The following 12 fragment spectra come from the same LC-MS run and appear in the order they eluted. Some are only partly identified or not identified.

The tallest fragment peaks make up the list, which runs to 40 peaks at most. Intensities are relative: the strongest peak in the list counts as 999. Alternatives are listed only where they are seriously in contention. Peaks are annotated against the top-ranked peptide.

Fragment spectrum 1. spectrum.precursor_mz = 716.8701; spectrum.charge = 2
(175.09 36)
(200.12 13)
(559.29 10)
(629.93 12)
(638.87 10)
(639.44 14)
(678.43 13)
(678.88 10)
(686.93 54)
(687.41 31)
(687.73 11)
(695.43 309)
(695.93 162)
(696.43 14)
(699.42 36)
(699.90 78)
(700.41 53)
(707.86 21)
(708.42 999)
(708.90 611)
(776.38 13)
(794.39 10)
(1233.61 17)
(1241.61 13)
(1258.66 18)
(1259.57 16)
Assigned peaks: [(175.09, "y1 +R"), (200.12, "b1 +[Carbamyl]-R"), (794.39, "b7"), (1258.66, "b11"), (1241.61, "b11-NH3"), (707.86, "p-H2O++"), (1259.57, "b11 M+1")]
Rank 1: [Carbamyl]-RFGGPVHHQAQR
Est. probability: 35%
Runners-up: other (confidence 65%)
Measured neutral mass: 1431.726 Da

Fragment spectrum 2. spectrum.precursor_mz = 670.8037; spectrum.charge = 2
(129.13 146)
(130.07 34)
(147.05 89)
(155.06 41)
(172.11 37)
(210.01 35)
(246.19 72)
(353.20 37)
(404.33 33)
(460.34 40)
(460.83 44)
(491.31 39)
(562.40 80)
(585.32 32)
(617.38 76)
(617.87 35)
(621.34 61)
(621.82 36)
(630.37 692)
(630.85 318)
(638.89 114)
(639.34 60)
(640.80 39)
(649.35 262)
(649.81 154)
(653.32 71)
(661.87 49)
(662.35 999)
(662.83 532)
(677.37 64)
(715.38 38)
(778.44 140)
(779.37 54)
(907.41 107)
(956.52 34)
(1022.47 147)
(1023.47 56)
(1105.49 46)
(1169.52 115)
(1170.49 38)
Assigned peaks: [(147.05, "y1 +K"), (246.19, "y2 +V"), (404.33, "y4 +SA"), (491.31, "y5 +S"), (562.40, "y6 +A"), (677.37, "y7 +D"), (778.44, "y8 +T"), (907.41, "y9 +E"), (1022.47, "y10 +D"), (1169.52, "y11 +M[Oxidation]"), (585.32, "y11++"), (172.11, "b1 +[Carbamyl]-K"), (129.13, "y1-H2O"), (661.87, "p-H2O++"), (1023.47, "y10 M+1"), (1170.49, "y11 M+1")]
Rank 1: [Carbamyl]-KM[Oxidation]DETDASSAVK
Est. probability: 75%
Runners-up: K[Carbamyl]M[Oxidation]DETDASSAVK (confidence 15%)
These differ only in where the modification sits.
From protein: TAR DNA-binding protein 43 (TARDBP, Q13148)
Measured neutral mass: 1339.593 Da

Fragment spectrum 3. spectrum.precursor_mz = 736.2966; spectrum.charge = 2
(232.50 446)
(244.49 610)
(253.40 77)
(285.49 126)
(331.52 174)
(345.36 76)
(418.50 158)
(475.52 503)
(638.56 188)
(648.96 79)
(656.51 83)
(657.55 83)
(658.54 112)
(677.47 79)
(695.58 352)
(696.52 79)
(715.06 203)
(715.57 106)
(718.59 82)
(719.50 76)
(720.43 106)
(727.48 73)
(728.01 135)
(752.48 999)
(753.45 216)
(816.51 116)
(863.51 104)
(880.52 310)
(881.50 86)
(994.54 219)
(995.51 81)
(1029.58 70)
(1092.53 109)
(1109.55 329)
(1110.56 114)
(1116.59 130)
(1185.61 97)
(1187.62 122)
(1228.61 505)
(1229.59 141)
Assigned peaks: [(232.50, "y2 +GR"), (331.52, "y3 +V"), (418.50, "y4 +S"), (475.52, "y5 +G"), (638.56, "y6 +Y"), (695.58, "y7 +G"), (752.48, "y8 +G"), (880.52, "y9 +Q"), (994.54, "y10 +N"), (1109.55, "y11 +D"), (657.55, "y13++ +GM[Oxidation]"), (720.43, "b6"), (677.47, "y7-H2O"), (345.36, "b3-H2O"), (816.51, "b8-H2O"), (727.48, "p-H2O++"), (696.52, "y7 M+1"), (753.45, "y8 M+1"), (881.50, "y9 M+1"), (995.51, "y10 M+1"), (1110.56, "y11 M+1")]
Rank 1: [Carbamyl]-DGM[Oxidation]DNQGGYGSVGR
Est. probability: 75%
Runners-up: other (confidence 25%)
Measured neutral mass: 1470.579 Da

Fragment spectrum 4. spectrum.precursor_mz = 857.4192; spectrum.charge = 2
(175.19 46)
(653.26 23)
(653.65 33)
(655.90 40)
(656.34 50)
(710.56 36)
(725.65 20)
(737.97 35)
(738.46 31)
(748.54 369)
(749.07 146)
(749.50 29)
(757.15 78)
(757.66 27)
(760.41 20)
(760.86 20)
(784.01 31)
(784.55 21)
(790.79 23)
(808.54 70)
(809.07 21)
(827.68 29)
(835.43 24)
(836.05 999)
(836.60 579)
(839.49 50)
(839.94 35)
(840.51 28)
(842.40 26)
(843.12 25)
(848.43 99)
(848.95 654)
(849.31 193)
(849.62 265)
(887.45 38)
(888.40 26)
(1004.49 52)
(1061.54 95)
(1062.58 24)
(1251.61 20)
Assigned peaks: [(175.19, "y1 +R"), (1004.49, "y10"), (1061.54, "y11 +G"), (757.15, "y15++"), (653.26, "b6"), (710.56, "b7 +G"), (1251.61, "b12"), (887.45, "b9-NH3"), (848.43, "p-H2O++"), (849.31, "p-NH3++"), (888.40, "b9-NH3 M+1"), (1062.58, "y11 M+1")]
Rank 1: [Carbamyl]-SAPPTRGPPPSYGGSSR
Est. probability: 35%
Runners-up: other (confidence 65%)
Measured neutral mass: 1712.824 Da

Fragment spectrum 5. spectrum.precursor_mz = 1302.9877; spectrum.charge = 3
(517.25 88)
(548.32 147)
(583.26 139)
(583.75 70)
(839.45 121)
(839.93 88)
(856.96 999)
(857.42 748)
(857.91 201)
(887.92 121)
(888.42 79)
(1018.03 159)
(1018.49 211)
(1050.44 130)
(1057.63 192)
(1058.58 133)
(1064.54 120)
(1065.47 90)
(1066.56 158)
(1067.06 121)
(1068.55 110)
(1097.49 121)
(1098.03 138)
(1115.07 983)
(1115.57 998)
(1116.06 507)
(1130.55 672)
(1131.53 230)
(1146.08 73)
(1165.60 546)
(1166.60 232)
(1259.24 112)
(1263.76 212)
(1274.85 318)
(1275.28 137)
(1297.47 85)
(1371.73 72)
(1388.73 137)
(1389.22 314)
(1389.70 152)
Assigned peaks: [(1068.55, "y10"), (1165.60, "y11 +P"), (583.26, "y11++"), (856.96, "y16++"), (1018.49, "y19++ +PPQ"), (1066.56, "y20++ +P"), (1115.57, "y21++ +P"), (1388.73, "y26++"), (1130.55, "b10"), (839.45, "b15++"), (887.92, "b16++ +P"), (1098.03, "b20++"), (1146.08, "b21++ +P"), (1050.44, "y10-H2O"), (1057.63, "y20-H2O++"), (1131.53, "b10 M+1"), (1166.60, "y11 M+1")]
Rank 1: GSYNRAPQQQPPPQQPPPPQPPPQQPPPPPSYSPAR at M+1
Est. probability: 50%
Runners-up: other (confidence 50%)
Measured neutral mass: 3905.941 Da (M+1 peak)

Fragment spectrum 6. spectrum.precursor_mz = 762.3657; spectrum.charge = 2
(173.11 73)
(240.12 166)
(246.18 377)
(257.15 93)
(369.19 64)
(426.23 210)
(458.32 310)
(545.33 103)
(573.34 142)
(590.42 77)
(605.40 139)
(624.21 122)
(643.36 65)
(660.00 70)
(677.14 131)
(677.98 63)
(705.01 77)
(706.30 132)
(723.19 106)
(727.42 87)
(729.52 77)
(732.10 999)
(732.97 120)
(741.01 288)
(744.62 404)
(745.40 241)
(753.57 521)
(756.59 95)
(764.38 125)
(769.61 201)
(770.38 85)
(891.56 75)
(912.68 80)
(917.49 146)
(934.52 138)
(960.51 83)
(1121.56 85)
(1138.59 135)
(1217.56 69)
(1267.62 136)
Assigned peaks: [(246.18, "y2 +AR"), (458.32, "y4 +PD"), (605.40, "y5 +F"), (706.30, "y6 +T"), (934.52, "y8 +K[Carbamyl]G"), (1138.59, "y10 +GF"), (1267.62, "y11 +E"), (257.15, "b2 +QQ"), (590.42, "b5 +EGF"), (917.49, "y8-NH3"), (1121.56, "y10-NH3"), (240.12, "b2-NH3"), (369.19, "b3-NH3"), (426.23, "b4-NH3"), (573.34, "b5-NH3"), (891.56, "a8"), (753.57, "p-H2O++")]
Rank 1: QQEGFK[Carbamyl]GTFPDAR
Est. probability: 90%
Matched intensity: 44%
From protein: Non-POU domain-containing octamer-binding protein (NONO, Q15233)
Measured neutral mass: 1522.717 Da
Residues whose order the peaks leave open: G4-F5, K6-G7, P10-D11, A12-R13

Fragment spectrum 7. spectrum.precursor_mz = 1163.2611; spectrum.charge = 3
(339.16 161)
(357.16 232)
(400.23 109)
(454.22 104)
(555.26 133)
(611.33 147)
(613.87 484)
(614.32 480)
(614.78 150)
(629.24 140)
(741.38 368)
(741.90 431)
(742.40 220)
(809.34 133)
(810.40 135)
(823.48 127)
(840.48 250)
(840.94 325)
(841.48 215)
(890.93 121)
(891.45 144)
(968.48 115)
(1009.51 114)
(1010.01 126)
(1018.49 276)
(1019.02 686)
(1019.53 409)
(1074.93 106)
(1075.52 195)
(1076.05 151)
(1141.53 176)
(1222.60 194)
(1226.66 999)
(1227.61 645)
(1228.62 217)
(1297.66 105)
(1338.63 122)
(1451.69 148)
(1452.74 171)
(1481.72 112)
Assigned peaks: [(1226.66, "y11"), (613.87, "y11++"), (1297.66, "y12 +A"), (1481.72, "y14 +PS"), (741.38, "y14++"), (840.48, "y16++ +PT"), (891.45, "y17++ +T"), (1018.49, "y20++ +PSA"), (1075.52, "y21++ +L"), (629.24, "b6"), (1338.63, "b13"), (1451.69, "b14 +L"), (1009.51, "y20-H2O++"), (611.33, "b6-H2O"), (1222.60, "b12-NH3"), (1227.61, "y11 M+1")]
Rank 1: TQPSSQPLQSGQVLPSATPTPSAPPTSQQELQAK at M+1
Est. probability: 50%
Runners-up: other (confidence 50%)
Measured neutral mass: 3486.761 Da (M+1 peak)

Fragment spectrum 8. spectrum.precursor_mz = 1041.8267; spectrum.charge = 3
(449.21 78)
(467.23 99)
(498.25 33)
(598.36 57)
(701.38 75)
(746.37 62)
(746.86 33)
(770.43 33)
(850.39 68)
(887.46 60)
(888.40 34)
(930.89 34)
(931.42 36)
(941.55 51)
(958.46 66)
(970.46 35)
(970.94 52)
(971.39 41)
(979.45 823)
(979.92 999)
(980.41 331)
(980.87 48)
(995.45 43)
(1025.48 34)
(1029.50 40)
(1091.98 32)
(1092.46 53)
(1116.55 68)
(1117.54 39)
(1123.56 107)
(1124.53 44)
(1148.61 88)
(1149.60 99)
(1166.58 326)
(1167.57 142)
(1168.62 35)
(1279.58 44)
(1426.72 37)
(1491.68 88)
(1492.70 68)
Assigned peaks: [(701.38, "y5"), (887.46, "y6 +W"), (958.46, "y7 +A"), (1029.50, "y8 +A"), (1116.55, "y9 +S"), (1279.58, "y10 +Y"), (1491.68, "y12 +PD"), (746.37, "y12++"), (930.89, "y16++"), (979.92, "y17++ +P"), (1091.98, "y20++ +PGA"), (598.36, "b5"), (770.43, "b7 +AT"), (941.55, "b10 +GGG"), (1166.58, "b13 +PGA"), (970.46, "y17-H2O++"), (1148.61, "b13-H2O"), (995.45, "b21-H2O++"), (888.40, "y6 M+1"), (1117.54, "y9 M+1"), (1167.57, "b13 M+1"), (1492.70, "y12 M+1")]
Rank 1: [Carbamyl]-KQAQVATGGGPGAPPGSQPDYSAAWAEYYR
Est. probability: 30%
Runners-up: other (confidence 70%)
Measured neutral mass: 3122.458 Da

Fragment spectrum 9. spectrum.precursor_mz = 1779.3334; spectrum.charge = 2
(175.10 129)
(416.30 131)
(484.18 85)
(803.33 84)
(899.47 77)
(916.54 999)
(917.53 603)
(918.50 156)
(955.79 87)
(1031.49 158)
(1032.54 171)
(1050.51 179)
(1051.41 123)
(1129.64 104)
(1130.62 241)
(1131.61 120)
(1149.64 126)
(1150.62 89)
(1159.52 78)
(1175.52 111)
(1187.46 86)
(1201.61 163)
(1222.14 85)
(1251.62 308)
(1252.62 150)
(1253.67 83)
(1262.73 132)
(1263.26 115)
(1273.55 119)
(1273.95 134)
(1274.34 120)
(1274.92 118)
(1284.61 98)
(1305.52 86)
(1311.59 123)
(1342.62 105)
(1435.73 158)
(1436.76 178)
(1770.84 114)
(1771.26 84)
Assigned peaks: [(175.10, "y1 +R"), (416.30, "y3 +LK"), (916.54, "y8"), (1031.49, "y9 +D"), (1130.62, "y10 +V"), (1201.61, "y11 +A"), (1435.73, "y13 +PH"), (1175.52, "b10"), (899.47, "y8-NH3"), (484.18, "a4"), (917.53, "y8 M+1"), (1131.61, "y10 M+1"), (1436.76, "y13 M+1")]
Rank 1: C[Carbamidomethyl]FGFVTYSNVEEADAAMAASPHAVDGNTVELKR at M+1
Est. probability: 90%
Matched intensity: 49%
From protein: Heterogeneous nuclear ribonucleoprotein A0 (HNRNPA0, Q13151)
Measured neutral mass: 3556.652 Da (M+1 peak)
Residues whose order the peaks leave open: C1-V10, E11-S20, P21-H22, G26-E30, L31-K32

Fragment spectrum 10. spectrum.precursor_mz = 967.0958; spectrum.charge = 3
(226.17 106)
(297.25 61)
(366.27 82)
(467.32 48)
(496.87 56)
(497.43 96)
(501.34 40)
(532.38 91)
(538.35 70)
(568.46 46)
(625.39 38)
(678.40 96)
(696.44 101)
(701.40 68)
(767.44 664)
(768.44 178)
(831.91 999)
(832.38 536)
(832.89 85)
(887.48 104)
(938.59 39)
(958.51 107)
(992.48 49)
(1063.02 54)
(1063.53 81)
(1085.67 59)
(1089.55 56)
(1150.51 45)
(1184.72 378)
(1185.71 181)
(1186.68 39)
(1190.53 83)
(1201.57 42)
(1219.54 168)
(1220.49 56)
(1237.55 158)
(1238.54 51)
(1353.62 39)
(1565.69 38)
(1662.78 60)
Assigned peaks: [(501.34, "y3 +YYR"), (701.40, "y5 +AE"), (887.48, "y6 +W"), (958.51, "y7 +A"), (1089.55, "y8 +M"), (1190.53, "y9 +T"), (1353.62, "y10 +Y"), (1565.69, "y12 +PD"), (1662.78, "y13 +P"), (831.91, "y13++"), (467.32, "b4"), (538.35, "b5 +A"), (625.39, "b6 +S"), (696.44, "b7 +A"), (767.44, "b8 +A"), (992.48, "b10 +PQ"), (496.87, "b10++"), (1063.53, "b11 +A"), (532.38, "b11++"), (1150.51, "b12 +S"), (1237.55, "b13 +S"), (678.40, "b7-H2O"), (1219.54, "b13-H2O"), (768.44, "b8 M+1"), (1220.49, "b13-H2O M+1"), (1238.54, "b13 M+1")]
Rank 1: [Carbamyl]-QSHAASAAPQASSPPDYTMAWAEYYR
Est. probability: 90%
Matched intensity: 66%
From protein: Far upstream element-binding protein 3 (FUBP3, Q96I24)
Measured neutral mass: 2898.266 Da
Residues whose order the peaks leave open: Q1-A4, P9-Q10, P15-D16, A22-E23, Y24-R26

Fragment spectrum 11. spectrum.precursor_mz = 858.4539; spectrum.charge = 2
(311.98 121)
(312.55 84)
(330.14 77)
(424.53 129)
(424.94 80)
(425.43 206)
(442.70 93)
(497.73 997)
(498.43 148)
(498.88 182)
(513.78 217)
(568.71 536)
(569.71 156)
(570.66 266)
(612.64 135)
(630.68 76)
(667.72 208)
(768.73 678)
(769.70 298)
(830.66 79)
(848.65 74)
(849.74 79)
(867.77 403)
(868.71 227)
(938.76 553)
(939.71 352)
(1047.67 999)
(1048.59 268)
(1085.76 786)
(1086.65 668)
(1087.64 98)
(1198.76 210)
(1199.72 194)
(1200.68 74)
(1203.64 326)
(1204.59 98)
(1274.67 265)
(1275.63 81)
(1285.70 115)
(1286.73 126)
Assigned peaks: [(497.73, "y5"), (568.71, "y6 +A"), (667.72, "y7 +V"), (768.73, "y8 +T"), (867.77, "y9 +V"), (938.76, "y10 +A"), (1085.76, "y11 +F"), (1198.76, "y12 +L"), (630.68, "b7"), (848.65, "b9 +FA"), (612.64, "b7-H2O"), (830.66, "b9-H2O"), (569.71, "y6 M+1"), (769.70, "y8 M+1"), (868.71, "y9 M+1"), (939.71, "y10 M+1"), (1086.65, "y11 M+1"), (1199.72, "y12 M+1")]
Rank 1: SSGPTSLFAVTVAPPGAR at M+1
Est. probability: 90%
Matched intensity: 62%
From protein: Heterogeneous nuclear ribonucleoprotein U (HNRNPU, Q00839)
Measured neutral mass: 1714.893 Da (M+1 peak)
Residues whose order the peaks leave open: S1-S6, P14-R18

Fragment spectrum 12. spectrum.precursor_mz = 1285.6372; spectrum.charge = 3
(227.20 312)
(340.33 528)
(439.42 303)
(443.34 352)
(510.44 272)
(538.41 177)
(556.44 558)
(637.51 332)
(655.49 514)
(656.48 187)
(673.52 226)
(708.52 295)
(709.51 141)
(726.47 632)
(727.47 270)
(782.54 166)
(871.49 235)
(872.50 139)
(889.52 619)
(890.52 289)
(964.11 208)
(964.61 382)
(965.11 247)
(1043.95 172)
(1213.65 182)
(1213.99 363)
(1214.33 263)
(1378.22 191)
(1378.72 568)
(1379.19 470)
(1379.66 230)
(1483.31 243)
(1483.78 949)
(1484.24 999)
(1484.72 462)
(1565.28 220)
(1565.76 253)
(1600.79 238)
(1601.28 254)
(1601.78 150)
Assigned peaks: [(782.54, "y7"), (1378.22, "y27++"), (1483.31, "y29++ +PL"), (1043.95, "y30+++ +Y"), (1213.65, "y35+++"), (443.34, "b4"), (556.44, "b5 +L"), (655.49, "b6 +V"), (726.47, "b7 +A"), (889.52, "b8 +Y"), (538.41, "b5-H2O"), (637.51, "b6-H2O"), (708.52, "b7-H2O"), (871.49, "b8-H2O"), (656.48, "b6 M+1"), (709.51, "b7-H2O M+1"), (727.47, "b7 M+1"), (872.50, "b8-H2O M+1"), (890.52, "b8 M+1")]
Rank 1: DTPELVAYPLPQASSSYMHGGNPSGSVVMVSGLHQLK at M+1
Est. probability: 40%
Runners-up: DTPELVAYPLPQASSSYMHGGN[Deamidated]PSGSVVMVSGLHQLK (confidence 10%); other (confidence 50%)
A deamidated peptide is hard to tell from a heavier isotope of the unmodified one.
Measured neutral mass: 3853.890 Da (M+1 peak)

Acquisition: The biological material was derived from Homo sapiens. Digested with trypsin. The instrument was Orbitrap Fusion Lumos, and the fragmentation method was HCD. Fragment masses are of low resolution, good to about 0.5 m/z.